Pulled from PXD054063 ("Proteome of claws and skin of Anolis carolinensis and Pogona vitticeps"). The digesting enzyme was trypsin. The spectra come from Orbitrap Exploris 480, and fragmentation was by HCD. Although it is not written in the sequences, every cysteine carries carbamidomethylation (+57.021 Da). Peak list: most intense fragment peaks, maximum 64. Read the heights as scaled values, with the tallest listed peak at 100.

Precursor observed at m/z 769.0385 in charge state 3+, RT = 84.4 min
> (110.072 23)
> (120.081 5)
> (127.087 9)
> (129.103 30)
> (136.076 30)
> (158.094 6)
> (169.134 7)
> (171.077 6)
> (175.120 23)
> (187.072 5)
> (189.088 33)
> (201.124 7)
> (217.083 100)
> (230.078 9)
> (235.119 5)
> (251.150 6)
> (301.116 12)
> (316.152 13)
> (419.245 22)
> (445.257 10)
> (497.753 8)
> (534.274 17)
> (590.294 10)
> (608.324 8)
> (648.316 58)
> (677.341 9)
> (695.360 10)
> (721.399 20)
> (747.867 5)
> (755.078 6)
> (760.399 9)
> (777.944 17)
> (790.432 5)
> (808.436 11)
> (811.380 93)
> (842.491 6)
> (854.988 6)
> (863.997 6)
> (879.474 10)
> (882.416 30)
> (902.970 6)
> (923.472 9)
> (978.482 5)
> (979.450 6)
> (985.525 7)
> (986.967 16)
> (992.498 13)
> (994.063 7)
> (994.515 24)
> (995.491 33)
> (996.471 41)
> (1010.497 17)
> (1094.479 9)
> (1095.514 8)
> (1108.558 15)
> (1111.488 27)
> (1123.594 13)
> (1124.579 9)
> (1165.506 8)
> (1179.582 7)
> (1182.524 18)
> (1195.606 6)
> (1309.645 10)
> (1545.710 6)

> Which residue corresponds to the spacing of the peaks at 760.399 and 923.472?
The gap comes to 163.073. The residue that fits is tyrosine (Y), residue mass 163.063.

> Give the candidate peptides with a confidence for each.
  SEVPPHIYSIADNAYNDMLR [99%]

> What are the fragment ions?
110.07 (Imm-H), 136.08 (Imm-Y), 158.09 (y1-17), 175.12 (y1), 187.07 (internal AD), 189.09 (a2), 201.12 (internal SI), 217.08 (b2), 230.08 (internal DN), 235.12 (internal PH), 251.15 (internal HI), 301.12 (internal ADN), 316.15 (b3), 419.25 (y3), 445.26 (internal PPHI), 534.27 (y4), 608.32 (internal PPHIY), 648.32 (y5), 747.87 (b14^2), 760.40 (b7), 811.38 (y6), 882.42 (y7), 923.47 (b8), 986.97 (y17-17^2), 1010.50 (b9), 1111.49 (y9), 1165.51 (y10-17), 1182.52 (y10), 1309.65 (b12), 1545.71 (y13)

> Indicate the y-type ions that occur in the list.
y1, y3, y4, y5, y6, y7, y9, y10 and y13.